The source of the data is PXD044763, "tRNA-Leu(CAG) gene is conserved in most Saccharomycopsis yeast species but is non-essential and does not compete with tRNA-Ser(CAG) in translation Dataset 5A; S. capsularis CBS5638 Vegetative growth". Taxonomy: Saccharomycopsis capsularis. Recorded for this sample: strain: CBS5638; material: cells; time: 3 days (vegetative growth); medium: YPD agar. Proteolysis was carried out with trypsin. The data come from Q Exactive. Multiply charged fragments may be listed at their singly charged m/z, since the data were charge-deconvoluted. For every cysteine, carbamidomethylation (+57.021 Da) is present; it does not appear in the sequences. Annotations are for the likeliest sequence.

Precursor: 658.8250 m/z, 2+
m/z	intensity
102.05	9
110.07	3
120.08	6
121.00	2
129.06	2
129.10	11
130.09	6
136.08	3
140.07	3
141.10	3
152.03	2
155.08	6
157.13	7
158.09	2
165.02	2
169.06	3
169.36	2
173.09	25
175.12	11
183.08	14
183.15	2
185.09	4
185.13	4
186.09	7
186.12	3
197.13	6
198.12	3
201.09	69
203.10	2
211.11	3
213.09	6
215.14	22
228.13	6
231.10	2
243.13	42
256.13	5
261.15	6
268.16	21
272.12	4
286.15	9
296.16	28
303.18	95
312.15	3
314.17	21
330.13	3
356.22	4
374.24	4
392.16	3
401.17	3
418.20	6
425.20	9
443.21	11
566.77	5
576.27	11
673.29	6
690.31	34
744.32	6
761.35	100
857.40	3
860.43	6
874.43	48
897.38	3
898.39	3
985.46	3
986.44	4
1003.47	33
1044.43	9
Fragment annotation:
y7	761.35
y2	303.18
b2	201.09
y8	874.43
int(IE)	243.13
y6	690.31
y9	1003.47
b3-H2O	296.16
a2	173.09
int(IE-CO)	215.14
b3	314.17
b2-H2O	183.08
y5	576.27
y1	175.12
b4	443.21
a1	102.05
b4-H2O	425.20
y2-NH3	286.15
int(AN)	186.09
int(AI-CO)	157.13
y3	418.20
y7-NH3	744.32
y6-NH3	673.29
int(IEI)	356.22
int(AI)	185.13
y9-H2O	985.46
y8-NH3	857.40
y1-NH3	158.09
Best match: EAIEIANSADQR, 0.99
Modified residues: none
Chemical formula: C53H89N17O22
Theoretical neutral mass: 1315.6368 Da
Mass error: -1.0 ppm
Bonds covered: 9 of 11
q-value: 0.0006
Protein: Hsp70 family ATPase (DASC09_040250, A0AAV5QP65)
Position in protein: 551-562
Observed mass: 1315.635 Da
Order not fixed by the main ion series: E1-A2, S8-A9